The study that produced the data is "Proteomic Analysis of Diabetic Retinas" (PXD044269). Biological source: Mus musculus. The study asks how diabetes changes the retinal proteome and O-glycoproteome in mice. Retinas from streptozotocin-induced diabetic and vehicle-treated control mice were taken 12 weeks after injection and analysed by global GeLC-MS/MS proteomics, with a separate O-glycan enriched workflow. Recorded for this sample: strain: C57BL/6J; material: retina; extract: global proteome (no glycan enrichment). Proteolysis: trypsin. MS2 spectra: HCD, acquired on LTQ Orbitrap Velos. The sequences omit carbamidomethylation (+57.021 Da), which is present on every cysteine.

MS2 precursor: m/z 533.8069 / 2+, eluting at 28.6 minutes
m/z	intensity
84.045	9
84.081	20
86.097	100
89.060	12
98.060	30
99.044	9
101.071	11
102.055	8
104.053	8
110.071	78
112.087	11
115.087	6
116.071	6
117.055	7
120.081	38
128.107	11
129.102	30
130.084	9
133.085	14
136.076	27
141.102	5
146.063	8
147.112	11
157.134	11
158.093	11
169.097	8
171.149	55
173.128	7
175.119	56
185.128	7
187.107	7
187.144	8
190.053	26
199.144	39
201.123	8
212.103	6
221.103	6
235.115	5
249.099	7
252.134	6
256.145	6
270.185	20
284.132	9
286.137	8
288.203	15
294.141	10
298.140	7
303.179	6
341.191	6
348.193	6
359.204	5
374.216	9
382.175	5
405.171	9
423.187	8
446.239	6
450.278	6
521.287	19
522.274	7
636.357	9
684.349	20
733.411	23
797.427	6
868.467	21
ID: VVALYFAAGR (99%)
PTMs: none
Elemental formula: C51H79N13O12
Calculated monoisotopic mass: 1065.5971 Da
Intensity explained: 47%
Cleavages seen: 7 of 9
Species: Mus musculus
Peak labels:
84.045	9	none
84.081	20	none
86.097	100	imm L/I
89.060	12	none
98.060	30	none
99.044	9	none
101.071	11	none
102.055	8	none
104.053	8	none
110.071	78	none
112.087	11	imm R-NH3
115.087	6	none
116.071	6	none
117.055	7	none
120.081	38	imm F
128.107	11	none
129.102	30	none
130.084	9	none
133.085	14	none
136.076	27	imm Y
141.102	5	none
146.063	8	none
147.112	11	none
157.134	11	int. AL-CO
158.093	11	y1-NH3+
169.097	8	none
171.149	55	a2+
173.128	7	none
175.119	56	y1+
185.128	7	int. AL
187.107	7	none
187.144	8	none
190.053	26	none
199.144	39	b2+
201.123	8	none
212.103	6	none
221.103	6	none
235.115	5	none
249.099	7	none
252.134	6	none
256.145	6	none
270.185	20	b3+
284.132	9	none
286.137	8	none
288.203	15	none
294.141	10	none
298.140	7	none
303.179	6	y3+
341.191	6	none
348.193	6	int. ALY
359.204	5	none
374.216	9	y4+
382.175	5	int. YFA
405.171	9	none
423.187	8	none
446.239	6	none
450.278	6	none
521.287	19	y5+
522.274	7	none
636.357	9	none
684.349	20	y6+
733.411	23	none
797.427	6	y7+
868.467	21	y8+